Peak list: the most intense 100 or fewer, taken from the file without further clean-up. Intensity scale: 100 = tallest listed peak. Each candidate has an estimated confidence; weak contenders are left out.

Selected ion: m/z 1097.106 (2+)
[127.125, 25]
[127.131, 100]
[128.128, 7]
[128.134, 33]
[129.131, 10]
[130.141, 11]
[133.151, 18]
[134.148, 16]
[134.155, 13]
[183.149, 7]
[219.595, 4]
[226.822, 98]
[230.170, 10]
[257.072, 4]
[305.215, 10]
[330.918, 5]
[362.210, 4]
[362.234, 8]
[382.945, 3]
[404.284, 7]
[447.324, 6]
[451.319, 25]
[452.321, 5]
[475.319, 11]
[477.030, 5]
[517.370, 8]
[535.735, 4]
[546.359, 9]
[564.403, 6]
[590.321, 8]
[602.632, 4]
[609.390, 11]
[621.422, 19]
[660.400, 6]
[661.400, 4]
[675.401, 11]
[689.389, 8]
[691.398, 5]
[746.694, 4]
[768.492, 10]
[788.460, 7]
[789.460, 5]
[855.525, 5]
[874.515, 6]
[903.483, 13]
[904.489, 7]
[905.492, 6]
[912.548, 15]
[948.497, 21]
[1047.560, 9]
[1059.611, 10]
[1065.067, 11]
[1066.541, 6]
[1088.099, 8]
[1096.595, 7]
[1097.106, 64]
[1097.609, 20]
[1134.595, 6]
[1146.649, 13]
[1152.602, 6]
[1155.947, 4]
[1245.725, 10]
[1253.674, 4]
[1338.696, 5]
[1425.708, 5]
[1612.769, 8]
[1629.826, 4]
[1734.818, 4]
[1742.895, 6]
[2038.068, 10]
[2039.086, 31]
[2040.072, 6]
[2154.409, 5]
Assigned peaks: 451.319 = y1 +K[TMTpro]; 564.403 = y2 +L; 621.422 = y3 +G; 768.492 = y4 +F; 855.525 = y5 +S; 912.548 = y6 +G; 1059.611 = y7 +F; 1146.649 = y8 +S; 1245.725 = y9 +V; 362.234 = b1 +[TMTpro]-G; 475.319 = b2 +L; 546.359 = b3 +A; 675.401 = b4 +Q[Deamidated]; 948.497 = b7 +GTD; 1047.560 = b8 +V; 1134.595 = b9 +S; 1338.696 = b11 +FG; 1425.708 = b12 +S; 1629.826 = b14 +FG; 1742.895 = b15 +L; 1612.769 = b14-17; 447.324 = a2; 1088.099 = parent-18^2; 1097.106 = parent^2; 305.215 = cleaved tag; 127.125 = reporter; 127.131 = reporter; 128.128 = reporter; 128.134 = reporter; 129.131 = reporter; 130.141 = reporter; 133.151 = reporter; 134.148 = reporter; 134.155 = reporter; 452.321 = y1 13C; 1097.609 = parent^2 13C
Proposed peptide: [TMTpro]-GLAQ[Deamidated]GTDVSFGSFGLK[TMTpro]
Assignment confidence: 0.99
Lower-ranked matches: none close
Modifications: a TMTpro tag on the N-terminus, deamidation on Q4 and a TMTpro tag on K16 | Elemental formula: C87[13C]14H159N19[15N]4O30 | Calculated mass: 2192.1974 Da | Intensity explained: 62% | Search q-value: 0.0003

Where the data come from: Protease for the digest: trypsin. Tandem mass spectra were obtained on Orbitrap Fusion Lumos.